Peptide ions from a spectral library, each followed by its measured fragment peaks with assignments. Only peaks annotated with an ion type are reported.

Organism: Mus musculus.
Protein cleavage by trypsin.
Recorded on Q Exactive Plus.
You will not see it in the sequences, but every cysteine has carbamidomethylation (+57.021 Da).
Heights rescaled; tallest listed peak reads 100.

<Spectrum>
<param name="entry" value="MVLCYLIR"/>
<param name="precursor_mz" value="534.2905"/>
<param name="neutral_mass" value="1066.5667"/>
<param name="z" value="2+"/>
<mzs>86.097 104.053 133.043 136.075 175.119 185.163 203.121 213.159 231.115 274.122 288.202 401.287 437.183 564.348 724.379 837.461 936.532</mzs>
<intensities>100 20 2 16 20 10 52 3 18 3 9 3 8 11 21 40 4</intensities>
<label>"imm. L/I" "imm. M" "imm. C(cam)" "imm. Y" "y1+" "internal-VL-CO" "a2+" "internal-VL" "b2+" "internal-LC" "y2+" "y3+" "internal-LCY" "y4+" "y5+" "y6+" "y7+"</label>
</Spectrum>
Probability correct: 99%